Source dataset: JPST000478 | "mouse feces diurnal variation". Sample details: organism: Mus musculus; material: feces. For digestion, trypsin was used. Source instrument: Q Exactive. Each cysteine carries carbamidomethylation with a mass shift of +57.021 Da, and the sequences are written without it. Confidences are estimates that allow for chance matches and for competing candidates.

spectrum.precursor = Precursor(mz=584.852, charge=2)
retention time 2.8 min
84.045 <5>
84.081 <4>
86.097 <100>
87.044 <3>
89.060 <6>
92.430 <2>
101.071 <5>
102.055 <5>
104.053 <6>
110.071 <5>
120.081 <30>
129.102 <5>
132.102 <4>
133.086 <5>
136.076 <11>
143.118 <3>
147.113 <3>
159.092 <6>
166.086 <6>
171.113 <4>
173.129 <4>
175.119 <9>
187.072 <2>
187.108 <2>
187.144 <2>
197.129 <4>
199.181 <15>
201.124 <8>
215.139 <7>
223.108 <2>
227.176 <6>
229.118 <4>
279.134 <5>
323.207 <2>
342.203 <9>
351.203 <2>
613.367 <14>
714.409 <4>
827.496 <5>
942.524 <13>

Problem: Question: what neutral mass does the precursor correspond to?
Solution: First m/z − 1.00728, then × 2: 1167.689 Da.

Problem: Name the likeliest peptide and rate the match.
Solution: ILDLTPLLDR - 98%

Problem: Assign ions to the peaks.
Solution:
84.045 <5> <none>
84.081 <4> <none>
86.097 <100> <immonium L/I>
87.044 <3> <none>
89.060 <6> <none>
92.430 <2> <none>
101.071 <5> <none>
102.055 <5> <none>
104.053 <6> <none>
110.071 <5> <none>
120.081 <30> <none>
129.102 <5> <none>
132.102 <4> <none>
133.086 <5> <none>
136.076 <11> <none>
143.118 <3> <none>
147.113 <3> <none>
159.092 <6> <none>
166.086 <6> <none>
171.113 <4> <none>
173.129 <4> <none>
175.119 <9> <y1>
187.072 <2> <none>
187.108 <2> <none>
187.144 <2> <internal-LT-CO>
197.129 <4> <internal-LT-H2O>
199.181 <15> <a2>
201.124 <8> <internal-LD-CO>
215.139 <7> <internal-LT>
223.108 <2> <none>
227.176 <6> <b2>
229.118 <4> <internal-LD>
279.134 <5> <none>
323.207 <2> <none>
342.203 <9> <b3>
351.203 <2> <none>
613.367 <14> <y5>
714.409 <4> <y6>
827.496 <5> <y7>
942.524 <13> <y8>

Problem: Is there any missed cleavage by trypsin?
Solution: None were missed.

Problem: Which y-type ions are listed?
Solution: y1, y5, y6, y7 and y8.

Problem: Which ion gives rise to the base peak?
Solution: At m/z 86.097: immonium L/I, corresponding to the immonium ion of leucine or isoleucine.